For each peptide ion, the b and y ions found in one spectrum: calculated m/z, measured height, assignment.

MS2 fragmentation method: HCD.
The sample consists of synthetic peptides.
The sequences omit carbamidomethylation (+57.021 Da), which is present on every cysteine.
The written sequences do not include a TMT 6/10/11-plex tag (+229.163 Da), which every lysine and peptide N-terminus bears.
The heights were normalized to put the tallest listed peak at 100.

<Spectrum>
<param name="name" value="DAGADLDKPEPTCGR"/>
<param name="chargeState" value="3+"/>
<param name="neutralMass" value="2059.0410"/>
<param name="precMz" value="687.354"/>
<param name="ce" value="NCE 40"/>
<MZ>175.119 232.140 345.197 392.171 416.234 473.256 493.219 544.293 587.316 590.271 622.848 644.829 659.320 671.374 701.372 719.314 735.896 758.885 772.404 794.404 816.367 822.914 834.946 858.433 887.431 1173.625 1288.652 1401.736 1516.763</MZ>
<abundance>26 10 62 9 20 21 4 20 93 97 33 2 100 5 21 8 23 2 13 2 58 5 2 8 74 6 3 1 1</abundance>
<ion>"y1+" "y2+" "b1+" "y3+" "b2+" "b3+" "y4+" "b4+" "y8++" "y5+" "b8++" "y9++" "b5+" "b9++" "y10++" "y6+" "b10++" "y11++" "b6+" "y12++" "y7+" "y13++" "b12++" "y14++" "b7+" "y8+" "y9+" "y10+" "y11+"</ion>
</Spectrum>

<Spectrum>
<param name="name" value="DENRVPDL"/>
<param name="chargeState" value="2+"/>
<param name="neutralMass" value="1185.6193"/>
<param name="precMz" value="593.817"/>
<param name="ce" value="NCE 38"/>
<MZ>132.102 247.129 344.182 345.197 372.696 422.230 443.250 470.756 474.240 528.270 588.283 599.351 713.394 744.384 842.437 843.452</MZ>
<abundance>1 5 37 24 76 16 3 5 22 100 7 2 12 3 12 5</abundance>
<ion>"y1+" "y2+" "y3+" "b1+" "b4++" "b5++" "y4+" "b6++" "b2+" "b7++" "b3+" "y5+" "y6+" "b4+" "y7+" "b5+"</ion>
</Spectrum>

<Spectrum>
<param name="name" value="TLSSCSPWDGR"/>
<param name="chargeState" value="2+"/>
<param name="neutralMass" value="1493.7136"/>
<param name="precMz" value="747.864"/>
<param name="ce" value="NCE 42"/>
<MZ>175.119 232.140 331.218 347.167 444.302 531.334 618.366 630.299 717.331 778.397 865.429 877.362 964.394 1051.426 1164.510</MZ>
<abundance>13 100 23 4 12 9 7 6 3 6 6 1 1 2 1</abundance>
<ion>"y1+" "y2+" "b1+" "y3+" "b2+" "b3+" "b4+" "y5+" "y6+" "b5+" "b6+" "y7+" "y8+" "y9+" "y10+"</ion>
</Spectrum>

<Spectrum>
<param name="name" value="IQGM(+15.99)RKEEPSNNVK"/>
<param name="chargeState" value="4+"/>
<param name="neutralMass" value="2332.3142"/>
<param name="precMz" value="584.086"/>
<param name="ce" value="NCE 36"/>
<MZ>376.276 475.344 482.943 589.387 620.333 887.515</MZ>
<abundance>100 33 33 17 33 33</abundance>
<ion>"y1+" "y2+" "b8+++" "y3+" "b12+++" "y6+"</ion>
</Spectrum>

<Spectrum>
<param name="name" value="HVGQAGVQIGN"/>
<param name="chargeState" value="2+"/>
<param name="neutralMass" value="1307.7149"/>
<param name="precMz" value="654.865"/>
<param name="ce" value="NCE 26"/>
<MZ>133.061 190.082 303.166 361.711 367.229 390.222 431.225 439.756 466.298 503.785 560.327 588.838 651.378 658.352 722.415 779.436 878.505 1006.563 1119.647 1176.669</MZ>
<abundance>4 5 8 2 2 14 5 20 3 100 30 16 7 1 7 7 34 30 3 1</abundance>
<ion>"y1+" "y2+" "y3+" "b5++" "b1+" "b6++" "y4+" "b7++" "b2+" "b8++" "b9++" "b10++" "b4+" "y7+" "b5+" "b6+" "b7+" "b8+" "b9+" "b10+"</ion>
</Spectrum>

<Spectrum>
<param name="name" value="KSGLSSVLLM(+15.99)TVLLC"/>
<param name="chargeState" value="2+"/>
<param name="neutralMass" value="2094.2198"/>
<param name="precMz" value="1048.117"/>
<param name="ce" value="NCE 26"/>
<MZ>179.048 292.133 405.217 615.895 672.437 745.954 796.478 846.013 902.555 959.097 1117.698 1230.782 1343.866</MZ>
<abundance>5 4 4 3 9 17 33 63 100 41 4 4 4</abundance>
<ion>"y1+" "y2+" "y3+" "b8++" "b9++" "b10++" "b11++" "b12++" "b13++" "b14++" "b7+" "b8+" "b9+"</ion>
</Spectrum>

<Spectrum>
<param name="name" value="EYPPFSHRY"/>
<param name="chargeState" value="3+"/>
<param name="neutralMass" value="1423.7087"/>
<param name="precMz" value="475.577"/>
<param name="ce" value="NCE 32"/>
<MZ>238.124 281.640 338.182 359.213 403.701 452.227 475.241 522.276 562.273 619.329 709.342 806.394 863.450</MZ>
<abundance>1 2 2 18 2 3 6 100 28 2 23 32 1</abundance>
<ion>"y3++" "y4++" "y2+" "b1+" "y6++" "y7++" "y3+" "b2+" "y4+" "b3+" "y5+" "y6+" "b5+"</ion>
</Spectrum>

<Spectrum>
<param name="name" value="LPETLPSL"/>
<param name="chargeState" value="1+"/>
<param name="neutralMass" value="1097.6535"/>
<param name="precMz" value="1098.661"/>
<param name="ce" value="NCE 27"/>
<MZ>316.187 343.254 429.271 440.307 569.350 670.397 756.414 783.481 880.534 967.566</MZ>
<abundance>26 84 4 3 23 45 18 100 2 2</abundance>
<ion>"y3+" "b1+" "y4+" "b2+" "b3+" "b4+" "y7+" "b5+" "b6+" "b7+"</ion>
</Spectrum>

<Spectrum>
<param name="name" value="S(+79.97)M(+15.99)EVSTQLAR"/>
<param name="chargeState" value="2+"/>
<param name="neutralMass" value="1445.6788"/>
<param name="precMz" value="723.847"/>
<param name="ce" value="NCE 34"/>
<MZ>175.119 246.156 359.240 397.169 487.299 588.346 673.247 675.378 772.315 774.447 903.489 1050.525 1088.453</MZ>
<abundance>41 6 7 20 6 8 4 100 7 18 12 3 2</abundance>
<ion>"y1+" "y2+" "y3+" "b1+" "y4+" "y5+" "b3+" "y6+" "b4+" "y7+" "y8+" "y9+" "b7+"</ion>
</Spectrum>

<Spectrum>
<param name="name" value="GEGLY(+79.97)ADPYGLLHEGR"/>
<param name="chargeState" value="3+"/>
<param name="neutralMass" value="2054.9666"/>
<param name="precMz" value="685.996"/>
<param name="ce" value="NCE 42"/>
<MZ>175.119 232.140 249.625 287.192 306.167 361.183 362.709 391.219 416.234 472.751 473.256 498.242 521.277 586.340 611.326 724.410 781.432 829.369 900.407 944.495 1015.434 1041.548 1156.575</MZ>
<abundance>12 34 16 9 5 21 1 5 25 3 47 37 4 100 30 10 61 28 11 28 56 24 1</abundance>
<ion>"y1+" "y2+" "y4++" "b1+" "y5++" "y3+" "y6++" "y7++" "b2+" "y8++" "b3+" "y4+" "y9++" "b4+" "y5+" "y6+" "y7+" "b5+" "b6+" "y8+" "b7+" "y9+" "y10+"</ion>
</Spectrum>

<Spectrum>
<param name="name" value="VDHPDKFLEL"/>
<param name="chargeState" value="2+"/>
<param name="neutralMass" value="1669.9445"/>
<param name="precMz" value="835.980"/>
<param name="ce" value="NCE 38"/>
<MZ>329.239 444.266 575.835 581.324 614.350 649.369 678.377 705.911 770.432 793.404 878.555 993.582 1090.635 1227.693 1342.720</MZ>
<abundance>15 100 12 31 2 19 1 13 17 19 20 6 27 10 4</abundance>
<ion>"b1+" "b2+" "b6++" "b3+" "y8++" "b7++" "b4+" "b8++" "b9++" "b5+" "y5+" "y6+" "y7+" "y8+" "y9+"</ion>
</Spectrum>

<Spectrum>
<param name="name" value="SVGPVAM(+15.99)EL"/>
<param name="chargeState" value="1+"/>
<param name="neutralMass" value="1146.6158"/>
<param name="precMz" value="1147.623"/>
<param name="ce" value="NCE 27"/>
<MZ>317.202 408.180 416.271 473.292 479.217 669.413 675.338 732.360 740.450 831.428 887.486 1016.528</MZ>
<abundance>26 10 66 44 12 100 25 49 93 20 37 37</abundance>
<ion>"b1+" "y3+" "b2+" "b3+" "y4+" "b5+" "y6+" "y7+" "b6+" "y8+" "b7+" "b8+"</ion>
</Spectrum>

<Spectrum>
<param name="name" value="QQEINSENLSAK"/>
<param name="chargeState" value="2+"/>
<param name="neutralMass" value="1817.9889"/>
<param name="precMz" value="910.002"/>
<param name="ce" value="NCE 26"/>
<MZ>358.229 376.276 447.313 486.287 534.345 615.330 647.429 728.414 761.472 842.457 890.514 929.489 977.547 1058.532 1091.589 1172.574 1204.673 1285.659 1333.716 1372.691 1443.728 1461.775</MZ>
<abundance>94 95 51 55 89 100 22 59 55 44 18 16 43 43 81 24 61 48 35 20 33 59</abundance>
<ion>"b1+" "y1+" "y2+" "b2+" "y3+" "b3+" "y4+" "b4+" "y5+" "b5+" "y6+" "b6+" "y7+" "b7+" "y8+" "b8+" "y9+" "b9+" "y10+" "b10+" "b11+" "y11+"</ion>
</Spectrum>

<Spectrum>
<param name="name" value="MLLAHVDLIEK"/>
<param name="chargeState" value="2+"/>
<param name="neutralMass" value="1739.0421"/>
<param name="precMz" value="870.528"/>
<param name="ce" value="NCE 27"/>
<MZ>361.211 376.276 474.295 505.318 561.831 587.379 618.402 633.885 658.416 690.427 731.486 795.475 846.513 894.543 945.582 1009.570 1082.641 1122.654 1153.678 1235.738 1266.762 1364.781 1379.846</MZ>
<abundance>34 52 52 46 9 80 19 7 100 18 67 54 72 50 44 52 74 13 58 21 27 15 15</abundance>
<ion>"b1+" "y1+" "b2+" "y2+" "b8++" "b3+" "y3+" "y9++" "b4+" "y10++" "y4+" "b5+" "y5+" "b6+" "y6+" "b7+" "y7+" "b8+" "y8+" "b9+" "y9+" "b10+" "y10+"</ion>
</Spectrum>